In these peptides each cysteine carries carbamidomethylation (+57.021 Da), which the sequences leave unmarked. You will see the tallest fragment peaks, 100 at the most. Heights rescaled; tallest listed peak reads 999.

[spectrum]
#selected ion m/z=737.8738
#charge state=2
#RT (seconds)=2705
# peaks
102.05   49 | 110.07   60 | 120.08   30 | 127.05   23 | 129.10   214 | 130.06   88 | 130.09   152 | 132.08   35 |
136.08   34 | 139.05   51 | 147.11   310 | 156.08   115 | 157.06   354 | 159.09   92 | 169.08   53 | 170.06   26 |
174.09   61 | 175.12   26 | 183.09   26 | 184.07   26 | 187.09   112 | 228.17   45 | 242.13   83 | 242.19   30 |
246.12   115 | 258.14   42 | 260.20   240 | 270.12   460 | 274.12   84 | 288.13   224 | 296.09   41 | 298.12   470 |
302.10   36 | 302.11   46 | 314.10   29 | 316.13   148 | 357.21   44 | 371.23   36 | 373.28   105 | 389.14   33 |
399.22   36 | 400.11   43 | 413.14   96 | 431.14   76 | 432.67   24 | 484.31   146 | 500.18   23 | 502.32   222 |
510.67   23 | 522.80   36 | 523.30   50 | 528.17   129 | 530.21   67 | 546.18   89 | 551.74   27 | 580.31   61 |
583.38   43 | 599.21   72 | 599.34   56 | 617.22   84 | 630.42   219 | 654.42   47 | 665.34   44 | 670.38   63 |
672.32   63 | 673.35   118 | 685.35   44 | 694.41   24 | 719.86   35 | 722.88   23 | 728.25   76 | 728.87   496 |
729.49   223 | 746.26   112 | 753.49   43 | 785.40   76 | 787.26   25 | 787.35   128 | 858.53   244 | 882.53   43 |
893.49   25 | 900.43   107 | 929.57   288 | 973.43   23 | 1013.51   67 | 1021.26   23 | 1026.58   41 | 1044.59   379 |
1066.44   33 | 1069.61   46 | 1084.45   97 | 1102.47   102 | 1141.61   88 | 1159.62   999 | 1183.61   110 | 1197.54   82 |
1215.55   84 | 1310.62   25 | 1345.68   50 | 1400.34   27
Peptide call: (ac)-SWDDAEVKEILK
Conf.: more likely than not
Close rivals: none
Observed mass: 1473.733 Da
Fragment annotation: {"a1": 102.05, "y1-H2O": 129.10, "y1-NH3": 130.09, "y1": 147.11, "immonium W": 159.09, "int(VK)": 228.17, "y2-H2O": 242.19, "int(KE)": 258.14, "y2": 260.20, "int(WD-CO)": 274.12, "a2": 288.13, "b2-H2O": 298.12, "int(DDA)": 302.10, "int(WD)": 302.11, "b2": 316.13, "int(EVK)": 357.21, "int(KEI)": 371.23, "y3": 373.28, "b3-H2O": 413.14, "int(DDAE)": 431.14, "y4-H2O": 484.31, "y4": 502.32, "y9++": 522.80, "b4-H2O": 528.17, "b4": 546.18, "b9++": 551.74, "y10++": 580.31, "b5-H2O": 599.21, "b5": 617.22, "y5": 630.42, "y11++": 673.35, "b6-H2O": 728.25, "parent-H2O++": 728.87, "y6": 729.49, "b6": 746.26, "y7": 858.53, "y8": 929.57, "b8": 973.43, "y9-H2O": 1026.58, "y9": 1044.59, "b9-H2O": 1084.45, "b9": 1102.47, "y10-H2O": 1141.61, "y10": 1159.62, "b10-H2O": 1197.54, "b10": 1215.55, "b11-H2O": 1310.62}

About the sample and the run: The sample comes from Prevotella intermedia ATCC 25611 = DSM 20706. Sample conditions: strain: ATCC 25611. Enzyme: trypsin. Instrument: Orbitrap Fusion Lumos.